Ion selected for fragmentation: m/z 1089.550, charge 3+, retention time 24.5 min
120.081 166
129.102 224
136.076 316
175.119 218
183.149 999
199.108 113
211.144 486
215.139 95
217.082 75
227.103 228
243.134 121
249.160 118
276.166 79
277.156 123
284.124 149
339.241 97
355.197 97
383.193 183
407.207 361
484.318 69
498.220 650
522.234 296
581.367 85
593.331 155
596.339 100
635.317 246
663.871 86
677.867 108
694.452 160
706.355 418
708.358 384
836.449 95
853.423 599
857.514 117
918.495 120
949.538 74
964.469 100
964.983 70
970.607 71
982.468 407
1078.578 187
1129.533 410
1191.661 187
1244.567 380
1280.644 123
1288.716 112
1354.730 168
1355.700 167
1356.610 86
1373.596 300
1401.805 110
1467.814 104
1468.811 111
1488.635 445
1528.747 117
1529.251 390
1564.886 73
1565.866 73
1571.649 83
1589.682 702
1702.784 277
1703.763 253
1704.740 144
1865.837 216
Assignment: PLPEGVDPLKLEIYLTDEDFEFALDMTR
Confidence: 99%
Modifications: none
Molecular formula: C149H228N32O48S
Calculated mass: 3265.6104 Da
Cleavages seen: 20 of 27
Precursor neutral mass: 3265.628 Da
Peak identities:
120.081 166 F immonium
129.102 224 ?
136.076 316 Y immonium
175.119 218 y1
183.149 999 a2
199.108 113 int. PE-28
211.144 486 b2
215.139 95 int. LT
217.082 75 int. TD
227.103 228 int. PE
243.134 121 int. LE
249.160 118 int. IY-28
276.166 79 y2
277.156 123 int. IY
284.124 149 int. PEG
339.241 97 int. PLK
355.197 97 ?
383.193 183 int. PEGV
407.207 361 y3
484.318 69 int. LKLE
498.220 650 int. PEGVD
522.234 296 y4
581.367 85 int. PLKLE
593.331 155 b6
596.339 100 ?
635.317 246 y5
663.871 86 ?
677.867 108 ?
694.452 160 int. PLKLEI
706.355 418 y6
708.358 384 b7
836.449 95 ?
853.423 599 y7
857.514 117 ?
918.495 120 b9
949.538 74 ?
964.469 100 ?
964.983 70 ?
970.607 71 ?
982.468 407 y8
1078.578 187 ?
1129.533 410 y9
1191.661 187 ?
1244.567 380 y10
1280.644 123 ?
1288.716 112 b12
1354.730 168 ?
1355.700 167 ?
1356.610 86 ?
1373.596 300 y11
1401.805 110 b13
1467.814 104 ?
1468.811 111 ?
1488.635 445 y12
1528.747 117 y26^2+
1529.251 390 y26^2+ isotope
1564.886 73 ?
1565.866 73 ?
1571.649 83 ?
1589.682 702 y13
1702.784 277 y14
1703.763 253 ?
1704.740 144 ?
1865.837 216 y15

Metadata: Experimental condition: strain: H9c2. Protease for the digest: trypsin. Which fragmentation method? HCD.